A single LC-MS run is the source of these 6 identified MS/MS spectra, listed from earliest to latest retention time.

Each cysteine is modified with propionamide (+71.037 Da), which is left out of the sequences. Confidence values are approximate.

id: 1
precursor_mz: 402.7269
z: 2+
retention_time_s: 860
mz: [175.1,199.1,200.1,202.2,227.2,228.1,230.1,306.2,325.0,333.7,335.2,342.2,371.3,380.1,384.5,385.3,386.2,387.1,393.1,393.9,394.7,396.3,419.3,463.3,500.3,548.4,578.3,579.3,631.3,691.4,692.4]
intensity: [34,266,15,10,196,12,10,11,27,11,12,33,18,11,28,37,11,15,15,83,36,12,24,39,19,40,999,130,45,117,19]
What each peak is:
a2: 199.1
b2: 227.2
y3: 335.2
b3: 342.2
precursor-H2O(2+): 393.9
y4: 463.3
y5: 578.3
y5 isotope: 579.3
y6: 691.4
y6 isotope: 692.4
Candidate: LLDQSTK - confident, 99%

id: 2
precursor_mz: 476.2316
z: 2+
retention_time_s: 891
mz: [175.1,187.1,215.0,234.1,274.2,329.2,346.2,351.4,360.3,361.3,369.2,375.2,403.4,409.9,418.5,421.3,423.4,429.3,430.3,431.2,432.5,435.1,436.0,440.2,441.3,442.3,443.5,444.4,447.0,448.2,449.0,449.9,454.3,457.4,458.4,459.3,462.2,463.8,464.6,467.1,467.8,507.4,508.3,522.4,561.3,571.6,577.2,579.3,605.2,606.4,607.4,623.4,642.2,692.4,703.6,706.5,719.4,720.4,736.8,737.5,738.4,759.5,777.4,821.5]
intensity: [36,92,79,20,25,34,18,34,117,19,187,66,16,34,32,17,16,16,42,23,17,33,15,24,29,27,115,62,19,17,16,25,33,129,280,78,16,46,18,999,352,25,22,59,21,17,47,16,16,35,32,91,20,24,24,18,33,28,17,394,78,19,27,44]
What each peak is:
y1: 175.1
a2: 187.1
y2: 274.2
b3: 329.2
y6-H2O(2+): 360.3
y6(2+): 369.2
y3: 375.2
b4: 430.3
precursor-H2O(2+): 467.1
y4: 522.4
b5: 577.2
y5-NH3: 606.4
y5: 623.4
y6-H2O: 719.4
y6: 737.5
y6 isotope: 738.4
b7: 777.4
Candidate: DVNTM[Oxidation]TVR - confident, 99%

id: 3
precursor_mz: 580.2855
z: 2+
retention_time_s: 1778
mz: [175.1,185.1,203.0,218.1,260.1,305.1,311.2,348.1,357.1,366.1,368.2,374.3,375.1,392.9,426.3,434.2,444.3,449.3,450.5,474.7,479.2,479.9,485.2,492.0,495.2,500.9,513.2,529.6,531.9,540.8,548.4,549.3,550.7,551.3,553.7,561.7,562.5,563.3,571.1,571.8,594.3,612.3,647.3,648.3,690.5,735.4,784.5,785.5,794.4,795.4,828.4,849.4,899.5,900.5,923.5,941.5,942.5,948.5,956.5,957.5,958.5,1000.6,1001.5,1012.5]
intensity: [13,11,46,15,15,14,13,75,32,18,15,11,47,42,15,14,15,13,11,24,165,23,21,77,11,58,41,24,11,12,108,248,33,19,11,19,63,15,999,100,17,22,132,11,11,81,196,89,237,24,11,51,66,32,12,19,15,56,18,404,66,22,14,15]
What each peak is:
b2: 203.0
b3-H2O: 348.1
y8(2+): 479.2
a4: 485.2
b4: 513.2
y5: 548.4
precursor-H2O(2+): 571.1
b5: 612.3
y6: 647.3
y6 isotope: 648.3
y7: 794.4
y7 isotope: 795.4
y8: 957.5
y8 isotope: 958.5
Candidate: TTYFVNETGK - confident, 99%

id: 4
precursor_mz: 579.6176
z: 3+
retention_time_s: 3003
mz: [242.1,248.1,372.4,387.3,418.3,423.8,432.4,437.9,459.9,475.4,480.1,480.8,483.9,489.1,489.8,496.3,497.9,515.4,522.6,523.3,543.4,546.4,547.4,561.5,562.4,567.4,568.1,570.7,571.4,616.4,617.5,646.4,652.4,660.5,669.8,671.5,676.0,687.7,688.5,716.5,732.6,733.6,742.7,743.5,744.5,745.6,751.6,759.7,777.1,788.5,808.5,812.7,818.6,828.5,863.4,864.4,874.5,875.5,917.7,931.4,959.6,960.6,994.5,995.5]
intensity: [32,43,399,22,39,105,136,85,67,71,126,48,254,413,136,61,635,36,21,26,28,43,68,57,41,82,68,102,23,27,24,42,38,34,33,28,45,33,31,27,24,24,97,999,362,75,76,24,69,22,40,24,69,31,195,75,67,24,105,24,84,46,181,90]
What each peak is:
y2: 248.1
y7(2+) or a3: 372.4
b7(2+): 432.4
y8(2+): 437.9
b8-H2O(2+): 489.1
b8(2+): 497.9
b4: 515.4
b9(2+): 546.4
y5: 547.4
y6: 646.4
b11(2+): 652.4
b6: 716.5
y7: 743.5
y7 isotope: 744.5
b7: 863.4
b7 isotope: 864.4
y8: 874.5
y8 isotope: 875.5
b8: 994.5
b8 isotope: 995.5
Candidate: WRGDSNFMPVIADTK - confident, 99%

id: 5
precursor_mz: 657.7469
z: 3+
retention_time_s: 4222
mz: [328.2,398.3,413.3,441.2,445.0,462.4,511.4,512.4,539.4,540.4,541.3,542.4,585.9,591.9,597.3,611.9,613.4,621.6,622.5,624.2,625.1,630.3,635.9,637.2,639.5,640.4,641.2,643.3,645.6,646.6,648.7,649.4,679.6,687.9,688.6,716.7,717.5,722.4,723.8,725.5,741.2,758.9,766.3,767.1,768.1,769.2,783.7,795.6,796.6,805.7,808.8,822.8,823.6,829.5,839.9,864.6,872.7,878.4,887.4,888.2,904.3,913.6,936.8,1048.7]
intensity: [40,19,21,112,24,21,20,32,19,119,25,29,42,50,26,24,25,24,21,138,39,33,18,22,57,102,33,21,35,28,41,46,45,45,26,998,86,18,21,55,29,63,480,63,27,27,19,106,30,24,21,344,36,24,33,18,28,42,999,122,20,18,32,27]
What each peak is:
b3: 328.2
b4: 441.2
b5: 540.4
b5 isotope: 541.3
b6: 597.3
y11(2+): 624.2
y13(2+): 716.7
b7: 725.5
y14(2+): 766.3
y7: 795.6
y7 isotope: 796.6
y15(2+): 822.8
y16(2+): 887.4
y17(2+): 936.8
b10: 1048.7
Candidate: VVELVGQPLLKPLIDIPK - confident, 99%

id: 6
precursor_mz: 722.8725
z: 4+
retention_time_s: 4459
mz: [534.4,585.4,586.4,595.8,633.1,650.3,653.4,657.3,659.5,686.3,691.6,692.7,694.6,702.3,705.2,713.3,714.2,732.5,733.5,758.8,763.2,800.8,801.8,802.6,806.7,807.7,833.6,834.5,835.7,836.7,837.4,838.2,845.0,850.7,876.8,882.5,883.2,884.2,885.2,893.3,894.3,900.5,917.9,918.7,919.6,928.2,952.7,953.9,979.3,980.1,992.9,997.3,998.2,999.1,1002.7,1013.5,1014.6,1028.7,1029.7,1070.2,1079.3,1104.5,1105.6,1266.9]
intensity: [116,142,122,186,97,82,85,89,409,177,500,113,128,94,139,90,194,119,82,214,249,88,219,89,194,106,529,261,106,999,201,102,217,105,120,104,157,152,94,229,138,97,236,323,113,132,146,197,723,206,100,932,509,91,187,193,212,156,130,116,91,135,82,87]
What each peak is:
y5: 585.4
b14-H2O(2+): 659.5
y6: 732.5
y7: 833.6
y7 isotope: 834.5
b17(2+): 836.7
b18(2+): 893.3
b20(2+): 979.3
y18(2+): 1002.7
b21(2+): 1028.7
y10: 1104.5
y10 isotope: 1105.6
b25(2+): 1266.9
Candidate: IEGATATAGITDYAQHALGDVTFVELPK - fairly confident, 90%

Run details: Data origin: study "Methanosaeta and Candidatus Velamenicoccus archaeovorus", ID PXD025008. Sample details: run type: fraction series; organism: Methanosaeta and Candidatus Velamenicoccus archaeovorus (enrichment culture); material: cells; medium: methanogenic medium with limonene as carbon source; extract: 10 000 S pellet (10kS cells); fraction: gel slice 10. Digest: trypsin. Run on LTQ Orbitrap Velos, fragmented with CID. MS2 resolution: low (0.5 m/z tolerance).